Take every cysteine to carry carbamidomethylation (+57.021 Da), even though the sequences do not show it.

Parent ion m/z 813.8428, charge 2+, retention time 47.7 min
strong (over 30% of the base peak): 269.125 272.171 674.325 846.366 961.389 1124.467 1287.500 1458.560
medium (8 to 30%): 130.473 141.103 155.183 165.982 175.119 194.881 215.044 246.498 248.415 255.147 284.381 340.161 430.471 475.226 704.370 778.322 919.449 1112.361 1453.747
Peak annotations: 175.119 (y1 +R), 272.171 (y2 +P), 674.325 (y5 +SWE), 846.366 (y7 +GD), 961.389 (y8 +D), 1124.467 (y9 +Y), 778.322 (y13^2), 340.161 (b4), 255.147 (y2-NH3), 141.103 (a2), 269.125 (int(PGN))
Peptide call: APGNYYDGDSWEPR
Assignment confidence: 99%
Theoretical neutral mass: 1625.6746 Da | Precursor error: -2.2 ppm | Intensity explained: 65% | Cleavages seen: 8 of 13 | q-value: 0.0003 | Observed mass: 1625.671 Da

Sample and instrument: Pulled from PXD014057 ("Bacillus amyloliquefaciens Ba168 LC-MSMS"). Organism: Bacillus amyloliquefaciens. Digestion was done with trypsin. Instrument | Q Exactive.